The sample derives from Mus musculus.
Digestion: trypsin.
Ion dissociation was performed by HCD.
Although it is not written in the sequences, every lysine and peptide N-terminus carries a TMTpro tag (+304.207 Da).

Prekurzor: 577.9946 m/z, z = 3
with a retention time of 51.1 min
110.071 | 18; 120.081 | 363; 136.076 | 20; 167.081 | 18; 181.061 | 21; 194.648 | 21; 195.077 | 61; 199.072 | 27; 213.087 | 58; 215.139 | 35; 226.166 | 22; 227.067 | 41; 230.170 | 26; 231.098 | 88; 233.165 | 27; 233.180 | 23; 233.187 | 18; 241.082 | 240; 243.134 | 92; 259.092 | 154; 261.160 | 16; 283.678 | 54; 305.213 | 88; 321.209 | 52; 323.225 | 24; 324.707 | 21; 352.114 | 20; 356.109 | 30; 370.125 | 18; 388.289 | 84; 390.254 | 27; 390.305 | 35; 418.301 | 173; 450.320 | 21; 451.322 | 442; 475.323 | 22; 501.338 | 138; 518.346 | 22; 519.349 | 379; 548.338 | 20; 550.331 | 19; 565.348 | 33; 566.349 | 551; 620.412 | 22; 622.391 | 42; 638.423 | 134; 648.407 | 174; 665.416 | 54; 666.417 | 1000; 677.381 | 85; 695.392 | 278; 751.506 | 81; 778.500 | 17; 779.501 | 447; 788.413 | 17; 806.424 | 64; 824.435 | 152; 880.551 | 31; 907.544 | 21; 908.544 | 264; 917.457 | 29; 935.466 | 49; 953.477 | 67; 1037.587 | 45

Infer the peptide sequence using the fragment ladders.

For precursor m/z 577.9946 and charge 3+: neutral mass 1730.962 Da.

The y ladder begins at 19.018 (water plus a proton) and is read from the C-terminus:
y1 451.322: +432.304 = K(+304.21)
y2 566.349: +115.027 = D
y3 695.392: +129.043 = E
y4 824.435: +129.043 = E
y5 953.477: +129.042 = E
Step from the last y ion to MH+: 778.49 = a stretch that the mass alone does not identify

b series | from N-terminus | start H+ (1.007):
b1 418.301: +417.294 = L/I with the terminal +304.21
b2 519.349: +101.048 = T
b3 666.417: +147.068 = F
b4 779.501: +113.084 = L/I
b5 908.544: +129.043 = E
b6 1037.587: +129.043 = E
End of the b ladder to MH+ - H2O: 676.37 = a stretch that the mass alone does not identify

Assigned peptide LTFLEEEDK, theoretical mass 1730.959 Da. The ladders do not distinguish L from I.

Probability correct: 99%
Peak identities: 120.081 is imm. F | 215.139 is internal-LE-CO | 226.166 is y1++ | 231.098 is internal-EE-CO | 233.165 is internal-FL-CO | 241.082 is internal-EE-H2O | 243.134 is internal-LE | 259.092 is internal-EE | 261.160 is internal-FL | 283.678 is y2++ | 305.213 is cleaved tag | 390.305 is a1 | 418.301 is b1 | 451.322 is y1 | 501.338 is b2-H2O | 519.349 is b2 | 548.338 is y2-H2O | 566.349 is y2 | 638.423 is a3 | 648.407 is b3-H2O | 666.417 is b3 | 677.381 is y3-H2O | 695.392 is y3 | 751.506 is a4 | 779.501 is b4 | 806.424 is y4-H2O | 824.435 is y4 | 880.551 is a5 | 908.544 is b5 | 935.466 is y5-H2O | 953.477 is y5 | 1037.587 is b6